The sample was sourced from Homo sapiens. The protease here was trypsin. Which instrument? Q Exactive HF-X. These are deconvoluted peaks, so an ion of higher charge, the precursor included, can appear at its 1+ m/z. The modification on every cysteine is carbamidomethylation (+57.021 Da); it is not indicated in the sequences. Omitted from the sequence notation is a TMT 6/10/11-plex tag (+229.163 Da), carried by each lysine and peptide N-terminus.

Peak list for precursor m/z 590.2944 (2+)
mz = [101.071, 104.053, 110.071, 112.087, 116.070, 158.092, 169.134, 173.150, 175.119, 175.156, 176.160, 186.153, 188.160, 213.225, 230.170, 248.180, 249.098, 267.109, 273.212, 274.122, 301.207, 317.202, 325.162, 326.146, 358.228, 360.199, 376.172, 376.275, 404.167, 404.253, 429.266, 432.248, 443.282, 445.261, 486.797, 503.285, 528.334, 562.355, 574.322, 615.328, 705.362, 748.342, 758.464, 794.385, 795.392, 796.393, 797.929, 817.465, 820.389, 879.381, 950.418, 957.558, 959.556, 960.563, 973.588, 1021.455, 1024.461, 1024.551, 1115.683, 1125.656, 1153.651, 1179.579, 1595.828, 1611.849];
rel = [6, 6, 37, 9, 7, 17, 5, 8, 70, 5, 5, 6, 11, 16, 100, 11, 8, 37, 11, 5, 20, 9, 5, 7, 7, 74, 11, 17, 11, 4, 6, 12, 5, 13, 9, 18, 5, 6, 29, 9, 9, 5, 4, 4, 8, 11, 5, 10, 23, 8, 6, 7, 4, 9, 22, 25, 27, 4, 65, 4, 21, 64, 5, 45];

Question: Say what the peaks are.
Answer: 230.170 [tag ion], 360.199 [y3], 175.119 [y1], 1179.579 [prec], 574.322 [b4], 820.389 [b6], 301.207 [b1], 503.285 [b3], 158.092 [y1-NH3], 432.248 [b2], 273.212 [a1], 112.087 [immonium R-NH3], 705.362 [b5], 879.381 [y8], 101.071 [immonium Q], 104.053 [immonium M], 748.342 [y7], 274.122 [internal MAA], 404.253 [a2]

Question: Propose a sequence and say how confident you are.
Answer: AMAAMDGQR
Chance of being right: 99%

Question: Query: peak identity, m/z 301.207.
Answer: For m/z 301.207, the assignment is b1: the first residue (A), charge 1+.

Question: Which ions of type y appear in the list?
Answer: y1, y3, y7 and y8.

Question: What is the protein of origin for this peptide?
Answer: UBA-like domain-containing protein 2 (UBALD2, Q8IYN6), residues 156 to 164.